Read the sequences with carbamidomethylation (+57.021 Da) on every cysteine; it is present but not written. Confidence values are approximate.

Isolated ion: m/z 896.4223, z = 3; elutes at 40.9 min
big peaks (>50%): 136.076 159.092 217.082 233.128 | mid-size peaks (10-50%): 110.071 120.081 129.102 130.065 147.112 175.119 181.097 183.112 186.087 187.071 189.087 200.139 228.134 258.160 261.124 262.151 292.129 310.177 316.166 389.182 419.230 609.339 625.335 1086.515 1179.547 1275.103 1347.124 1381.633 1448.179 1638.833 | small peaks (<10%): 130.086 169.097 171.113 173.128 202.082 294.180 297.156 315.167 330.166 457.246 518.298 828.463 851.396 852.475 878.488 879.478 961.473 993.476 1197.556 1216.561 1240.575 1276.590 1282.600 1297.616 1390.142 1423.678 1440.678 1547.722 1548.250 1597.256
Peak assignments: -
Shortlist: no reliable match
Observed mass: 2686.245 Da

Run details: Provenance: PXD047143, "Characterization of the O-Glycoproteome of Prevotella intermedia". Material from Prevotella intermedia ATCC 25611 = DSM 20706 was analysed. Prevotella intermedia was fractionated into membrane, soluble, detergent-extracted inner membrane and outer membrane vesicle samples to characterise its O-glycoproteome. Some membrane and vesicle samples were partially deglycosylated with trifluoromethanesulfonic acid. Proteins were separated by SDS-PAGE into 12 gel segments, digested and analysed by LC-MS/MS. Sample conditions: strain: ATCC 25611. Peptides were produced with trypsin as the protease. Instrument | Orbitrap Fusion Lumos.